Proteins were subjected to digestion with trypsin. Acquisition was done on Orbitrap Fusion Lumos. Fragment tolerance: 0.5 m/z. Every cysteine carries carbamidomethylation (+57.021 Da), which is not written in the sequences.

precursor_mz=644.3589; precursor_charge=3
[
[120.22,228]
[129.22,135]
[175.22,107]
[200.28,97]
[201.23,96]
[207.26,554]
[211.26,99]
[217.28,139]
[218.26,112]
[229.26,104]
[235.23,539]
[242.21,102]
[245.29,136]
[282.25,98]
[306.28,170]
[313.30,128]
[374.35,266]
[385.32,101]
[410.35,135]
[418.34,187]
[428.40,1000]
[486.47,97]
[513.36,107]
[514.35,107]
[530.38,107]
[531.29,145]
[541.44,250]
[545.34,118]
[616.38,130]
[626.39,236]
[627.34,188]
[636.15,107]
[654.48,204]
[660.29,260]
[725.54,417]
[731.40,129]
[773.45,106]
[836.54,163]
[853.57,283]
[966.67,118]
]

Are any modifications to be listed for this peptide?
No modification to report.

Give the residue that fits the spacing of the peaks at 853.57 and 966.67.
Taking the difference yields 113.10, in agreement with leucine or isoleucine (L/I), residue mass 113.08.

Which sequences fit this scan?
1. SFAPFESAQIQALIPLAK | 0.99

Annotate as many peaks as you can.
428.40: y4+, 541.44: y5+, 654.48: y6+, 725.54: y7+, 853.57: y8+, 966.67: y9+, 235.23: b2+, 306.28: b3+, 200.28: y2-H2O+, 313.30: y3-H2O+, 410.35: y4-H2O+, 836.54: y8-NH3+, 385.32: b4-H2O+, 207.26: a2+, 120.22: immonium F

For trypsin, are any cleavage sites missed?
No, none.

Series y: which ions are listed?
y4, y5, y6, y7, y8 and y9.